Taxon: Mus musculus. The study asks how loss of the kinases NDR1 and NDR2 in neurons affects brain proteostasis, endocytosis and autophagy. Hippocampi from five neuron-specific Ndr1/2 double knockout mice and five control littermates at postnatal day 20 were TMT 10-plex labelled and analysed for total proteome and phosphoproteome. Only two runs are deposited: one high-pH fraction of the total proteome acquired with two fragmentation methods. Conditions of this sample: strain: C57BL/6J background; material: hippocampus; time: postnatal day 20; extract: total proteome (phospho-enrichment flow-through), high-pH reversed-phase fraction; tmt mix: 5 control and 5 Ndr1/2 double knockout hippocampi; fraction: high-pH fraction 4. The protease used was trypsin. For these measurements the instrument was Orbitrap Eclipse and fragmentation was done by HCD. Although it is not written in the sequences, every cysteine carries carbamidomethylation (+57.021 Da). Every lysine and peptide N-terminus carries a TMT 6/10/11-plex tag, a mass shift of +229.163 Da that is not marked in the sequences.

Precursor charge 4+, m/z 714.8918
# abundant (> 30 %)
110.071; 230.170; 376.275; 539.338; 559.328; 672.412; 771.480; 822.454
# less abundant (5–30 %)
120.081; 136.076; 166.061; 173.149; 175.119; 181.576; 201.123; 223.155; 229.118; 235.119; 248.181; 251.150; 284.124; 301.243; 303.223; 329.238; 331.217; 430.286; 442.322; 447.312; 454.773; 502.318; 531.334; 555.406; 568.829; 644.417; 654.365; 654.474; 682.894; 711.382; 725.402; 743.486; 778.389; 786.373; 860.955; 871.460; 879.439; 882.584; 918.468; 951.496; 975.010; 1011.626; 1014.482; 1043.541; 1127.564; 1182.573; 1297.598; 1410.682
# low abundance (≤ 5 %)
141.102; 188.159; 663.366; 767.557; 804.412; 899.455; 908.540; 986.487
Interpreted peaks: 376.275: y1 +K | 539.338: y2 +Y | 654.365: y3 +D | 725.402: y4 +A | 822.454: y5 +P | 951.496: y6 +E | 711.382: y10 2+ | 804.412: y12 2+ +AD | 860.955: y13 2+ +I | 918.468: y14 2+ +D | 975.010: y15 2+ +I | 1043.541: y16 2+ +H | 331.217: b1 +T | 430.286: b2 +V | 559.328: b3 +E | 672.412: b4 +I | 771.480: b5 +V | 908.540: b6 +H | 454.773: b6 2+ | 568.829: b8 2+ +ID | 303.223: a1 | 531.334: a3 | 644.417: a4 | 743.486: a5 | 201.123: VE-CO internal | 223.155: HI-CO internal | 229.118: VE internal | 251.150: HI internal | 284.124: PAD internal | 110.071: imm. H | 136.076: imm. Y | 230.170: tag ion
What it could be: {"TVEIVHIDIADRSQVEPADYK": "99%"}
Error: -1.9 ppm; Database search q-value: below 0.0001; From protein: Phosphatidylinositol transfer protein beta isoform (Pitpnb, P53811); Residues: 135-155; Organism: Mus musculus; Precursor neutral mass: 2855.538 Da; Order taken from the database: A10-D11, R12-V15